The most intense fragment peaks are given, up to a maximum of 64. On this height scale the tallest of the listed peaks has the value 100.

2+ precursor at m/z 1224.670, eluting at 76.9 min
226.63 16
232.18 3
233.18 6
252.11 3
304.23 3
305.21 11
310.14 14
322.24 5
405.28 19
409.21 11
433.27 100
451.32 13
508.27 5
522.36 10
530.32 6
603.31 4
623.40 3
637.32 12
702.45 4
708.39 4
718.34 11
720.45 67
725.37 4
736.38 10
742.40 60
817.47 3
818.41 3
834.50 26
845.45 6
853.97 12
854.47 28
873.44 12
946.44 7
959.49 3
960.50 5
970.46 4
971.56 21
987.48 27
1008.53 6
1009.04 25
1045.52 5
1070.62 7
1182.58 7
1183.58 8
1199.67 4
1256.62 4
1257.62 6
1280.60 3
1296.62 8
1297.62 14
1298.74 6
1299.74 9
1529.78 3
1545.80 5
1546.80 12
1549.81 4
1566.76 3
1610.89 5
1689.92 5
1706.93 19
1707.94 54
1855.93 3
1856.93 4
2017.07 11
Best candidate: [TMTpro]-QPPDPPVDVEVHNPTAK[TMTpro]
Probability: 0.99
Theoretical neutral mass: 2447.3306 Da
Species: Mus musculus
Precursor neutral mass: 2447.325 Da
Order not fixed by the main ion series: P3-D4, P5-D8
Ions assigned:
252.11,int HN
305.21,intact tag
310.14,int PPD
405.28,a1
409.21,int DPPV
433.27,b1
451.32,y1
508.27,int PPVDV
522.36,y2
530.32,b2
603.31,int PPDPPV
623.40,y3
637.32,int PPVDVE
702.45,y4-18
720.45,y4
725.37,b4-17
742.40,b4
817.47,y5-17
834.50,y5
845.45,y13-17^2
853.97,y13^2
971.56,y6
1008.53,y16^2
1070.62,y7
1199.67,y8
1298.74,y9
1299.74,y9 iso1
1706.93,y13

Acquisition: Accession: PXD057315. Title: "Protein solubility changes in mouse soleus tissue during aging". The material is from Mus musculus. Sample details: run type: fraction series; material: soleus muscle; fraction: 54. Enzyme used for proteolysis: trypsin. Instrument: Orbitrap Exploris 480, HCD.